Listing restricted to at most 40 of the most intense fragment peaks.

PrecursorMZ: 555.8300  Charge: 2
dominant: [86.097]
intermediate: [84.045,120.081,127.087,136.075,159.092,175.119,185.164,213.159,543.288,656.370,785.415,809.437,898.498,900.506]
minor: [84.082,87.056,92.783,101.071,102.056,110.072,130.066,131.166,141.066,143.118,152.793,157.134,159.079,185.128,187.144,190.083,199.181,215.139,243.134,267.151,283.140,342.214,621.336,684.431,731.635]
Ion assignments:
* 175.119 = y(1)
* 543.288 = y(5)
* 656.370 = y(6)
* 785.415 = y(7)
* 898.498 = y(8)
* 213.159 = b(2)
* 185.164 = a(2)
* 157.134 = internal LA-CO
* 185.128 = internal LA
* 215.139 = internal IE-CO
* 243.134 = internal IE
* 84.045 = imm. E-H2O
* 86.097 = imm. L/I
* 102.056 = imm. E
Peptide: LVIELAEAPR (99%)
Molecular formula: C50H87N13O15 | Theoretical neutral mass: 1109.6445 Da | Mass error: +0.9 ppm | Bond coverage: 5 of 9 | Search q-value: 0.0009 | Measured neutral mass: 1109.645 Da | Order taken from the database: L1-V2, A6-P9

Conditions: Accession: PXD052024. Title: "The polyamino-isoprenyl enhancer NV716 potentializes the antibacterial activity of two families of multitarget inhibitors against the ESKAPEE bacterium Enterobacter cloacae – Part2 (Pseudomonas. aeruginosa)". The sample under study is from Pseudomonas aeruginosa BWHPSA046. The sample: strain: PAO1; material: total cell lysate; extract: streptavidin enrichment of desthiobiotin-clicked proteins. Digested with trypsin. Spectra from Q Exactive Plus. Fragments with a clear isotope pattern were recalculated as singly charged ions.